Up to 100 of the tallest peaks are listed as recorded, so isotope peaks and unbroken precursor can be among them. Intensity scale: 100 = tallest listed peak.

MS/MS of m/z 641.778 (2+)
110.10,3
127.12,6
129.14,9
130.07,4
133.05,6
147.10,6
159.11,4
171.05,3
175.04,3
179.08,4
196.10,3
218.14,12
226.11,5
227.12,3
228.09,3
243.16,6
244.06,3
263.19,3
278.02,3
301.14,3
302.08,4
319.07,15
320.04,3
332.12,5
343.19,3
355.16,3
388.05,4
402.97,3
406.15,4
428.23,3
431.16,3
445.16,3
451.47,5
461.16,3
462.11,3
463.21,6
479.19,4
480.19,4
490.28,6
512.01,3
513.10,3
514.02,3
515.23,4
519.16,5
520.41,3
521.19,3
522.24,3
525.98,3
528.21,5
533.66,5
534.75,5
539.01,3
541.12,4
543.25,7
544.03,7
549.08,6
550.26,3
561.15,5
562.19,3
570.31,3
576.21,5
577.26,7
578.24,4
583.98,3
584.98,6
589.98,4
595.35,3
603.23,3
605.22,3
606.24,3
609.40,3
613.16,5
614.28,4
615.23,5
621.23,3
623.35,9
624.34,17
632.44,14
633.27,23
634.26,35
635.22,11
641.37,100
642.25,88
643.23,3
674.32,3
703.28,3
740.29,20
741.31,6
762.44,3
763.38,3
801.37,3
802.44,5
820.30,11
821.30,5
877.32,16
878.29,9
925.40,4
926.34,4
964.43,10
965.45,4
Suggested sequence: C[Carbamidomethyl]GTSGWGSGTNAK (very strong, 98%)
Molecular formula: C51H79N17O20S
Monoisotopic mass: 1281.5408 Da
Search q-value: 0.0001
Neutral mass: 1281.541 Da
Order not fixed by the main ion series: C1-T3, G9-T10
Peak annotations: 133.05 -> a(1), 147.10 -> y(1), 159.11 -> imm. W, 218.14 -> y(2), 301.14 -> b(3)-H2O, 319.07 -> b(3), 332.12 -> y(3), 388.05 -> b(4)-H2O, 406.15 -> b(4), 445.16 -> b(5)-H2O, 463.21 -> b(5), 490.28 -> y(5), 577.26 -> y(6), 632.44 -> precursor-H2O++, 634.26 -> y(7), 635.22 -> y(7) isotope, 820.30 -> y(8), 821.30 -> y(8) isotope, 877.32 -> y(9), 878.29 -> y(9) isotope, 964.43 -> y(10), 965.45 -> y(10) isotope

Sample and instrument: The sample was sourced from Mus musculus. The study asks how the piRNA-guided protein MIWI2 directs de novo DNA methylation of young transposable elements in male foetal germ cells. Anti-HA affinity purifications from foetal testes of mice carrying HA-tagged SPOCD1 were compared with the same purification from wild-type testes to find SPOCD1-associated proteins, with lysates treated with benzonase. The sample: material: foetal testis; time: embryonic day 16.5; genotype: Spocd1 HA-tagged (Spocd1HA/+); treatment: benzonase; extract: anti-HA immunoprecipitation. The peptides result from digestion with trypsin. For these measurements the instrument was Orbitrap Fusion Lumos and fragmentation was done by HCD. The fragment scans are low resolution (about ±0.5 m/z).